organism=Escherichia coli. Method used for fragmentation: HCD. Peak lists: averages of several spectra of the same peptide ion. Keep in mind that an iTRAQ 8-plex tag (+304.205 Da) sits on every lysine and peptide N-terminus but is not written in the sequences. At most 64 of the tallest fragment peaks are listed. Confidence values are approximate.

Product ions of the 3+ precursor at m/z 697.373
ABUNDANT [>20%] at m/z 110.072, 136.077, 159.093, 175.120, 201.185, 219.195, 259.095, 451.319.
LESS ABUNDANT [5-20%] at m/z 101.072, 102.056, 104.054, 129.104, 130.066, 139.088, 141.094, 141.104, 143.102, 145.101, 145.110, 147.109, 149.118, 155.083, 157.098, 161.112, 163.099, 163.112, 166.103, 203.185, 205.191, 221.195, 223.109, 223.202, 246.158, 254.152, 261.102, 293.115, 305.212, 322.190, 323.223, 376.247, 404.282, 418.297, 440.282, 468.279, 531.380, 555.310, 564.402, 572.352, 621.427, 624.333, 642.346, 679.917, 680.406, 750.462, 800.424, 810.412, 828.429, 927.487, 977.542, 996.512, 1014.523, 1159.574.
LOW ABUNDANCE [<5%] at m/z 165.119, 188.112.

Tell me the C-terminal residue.
Lysine (K)

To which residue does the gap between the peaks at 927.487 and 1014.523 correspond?
A gap of 87.036 fits serine (S), residue mass 87.032.

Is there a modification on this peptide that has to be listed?
No modification to report.

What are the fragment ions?
y1+ (451.319); y2+ (564.402); y3+ (621.427); y4+ (750.462); b1+ (468.279); b2+ (555.310); b3+ (642.346); b4+ (828.429); b5+ (927.487); b6+ (1014.523); b3-H2O+ (624.333); b4-H2O+ (810.412); b6-H2O+ (996.512); b7-H2O+ (1159.574); a1+ (440.282); a4+ (800.424); immonium E (102.056); immonium Y (136.077); immonium W (159.093); whole tag (305.212)

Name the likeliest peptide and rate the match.
YSSWVSYYEGIK
Probability correct: 99%
Not ruled out: none in contention

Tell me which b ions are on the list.
b1, b2, b3, b4, b5 and b6.

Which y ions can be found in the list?
y1, y2, y3 and y4.

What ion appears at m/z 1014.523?
m/z 1014.523 is due to b6+, that is, the first 6 residues (YSSWVS), charge 1+.